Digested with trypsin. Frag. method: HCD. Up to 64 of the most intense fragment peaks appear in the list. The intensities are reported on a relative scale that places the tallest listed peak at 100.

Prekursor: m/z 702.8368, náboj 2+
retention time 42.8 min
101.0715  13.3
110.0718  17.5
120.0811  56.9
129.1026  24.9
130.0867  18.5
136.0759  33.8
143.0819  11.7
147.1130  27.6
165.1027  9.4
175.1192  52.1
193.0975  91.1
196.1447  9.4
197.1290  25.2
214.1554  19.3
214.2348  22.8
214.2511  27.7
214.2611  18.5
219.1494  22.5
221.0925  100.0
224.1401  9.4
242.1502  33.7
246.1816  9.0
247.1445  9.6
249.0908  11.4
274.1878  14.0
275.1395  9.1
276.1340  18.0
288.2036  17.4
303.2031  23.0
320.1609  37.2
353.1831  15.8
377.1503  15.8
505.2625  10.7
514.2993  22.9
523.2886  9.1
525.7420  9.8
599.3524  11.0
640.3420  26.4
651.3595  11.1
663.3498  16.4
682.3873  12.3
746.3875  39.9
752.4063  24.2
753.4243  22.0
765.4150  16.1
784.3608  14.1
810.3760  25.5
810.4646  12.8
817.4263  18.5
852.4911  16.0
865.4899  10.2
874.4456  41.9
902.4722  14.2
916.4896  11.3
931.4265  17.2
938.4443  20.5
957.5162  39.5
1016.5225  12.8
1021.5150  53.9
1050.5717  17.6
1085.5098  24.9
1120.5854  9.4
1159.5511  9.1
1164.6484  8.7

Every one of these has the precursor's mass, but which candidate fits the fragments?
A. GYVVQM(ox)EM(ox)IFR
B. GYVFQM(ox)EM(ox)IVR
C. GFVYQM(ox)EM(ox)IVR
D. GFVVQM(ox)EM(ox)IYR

B fits best. Matches among the b and y ions: 4 for A, 7 for B, 5 for C and 1 for D.

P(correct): 99%
Peak identities: y1 at 175.1192; y2 at 274.1878; y5 at 663.3498; y7 at 938.4443; y8 at 1085.5098; b2 at 221.0925; b3 at 320.1609; y5-64 at 599.3524; y6-64 at 746.3875; y7-64 at 874.4456; y8-64 at 1021.5150; y9-64 at 1120.5854; a2 at 193.0975; imm Q at 101.0715; imm F at 120.0811; imm Y at 136.0759